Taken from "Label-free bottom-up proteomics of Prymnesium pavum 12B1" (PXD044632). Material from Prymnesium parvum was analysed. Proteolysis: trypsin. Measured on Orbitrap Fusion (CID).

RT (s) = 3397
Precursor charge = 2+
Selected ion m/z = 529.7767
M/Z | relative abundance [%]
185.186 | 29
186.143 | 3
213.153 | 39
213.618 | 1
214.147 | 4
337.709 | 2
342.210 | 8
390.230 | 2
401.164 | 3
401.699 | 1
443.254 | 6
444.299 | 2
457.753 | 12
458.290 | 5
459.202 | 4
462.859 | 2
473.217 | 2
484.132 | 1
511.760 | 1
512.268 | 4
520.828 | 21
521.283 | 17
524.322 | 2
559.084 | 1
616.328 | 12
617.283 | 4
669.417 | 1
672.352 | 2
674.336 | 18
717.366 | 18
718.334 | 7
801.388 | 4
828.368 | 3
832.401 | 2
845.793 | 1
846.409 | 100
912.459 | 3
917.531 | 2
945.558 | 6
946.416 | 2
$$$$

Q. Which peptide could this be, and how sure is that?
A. {"IVETPEGWK": "near certain, 98%"}

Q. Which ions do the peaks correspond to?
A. 846.409 y7, 717.366 y6, 521.283 precursor-NH3²⁺, 616.328 y5, 342.210 b3, 443.254 b4, 912.459 b8

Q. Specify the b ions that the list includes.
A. b3, b4 and b8.

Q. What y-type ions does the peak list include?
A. y5, y6 and y7.

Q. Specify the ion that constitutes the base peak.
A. m/z 846.409 represents y7, namely the last 7 residues (ETPEGWK), charge 1+.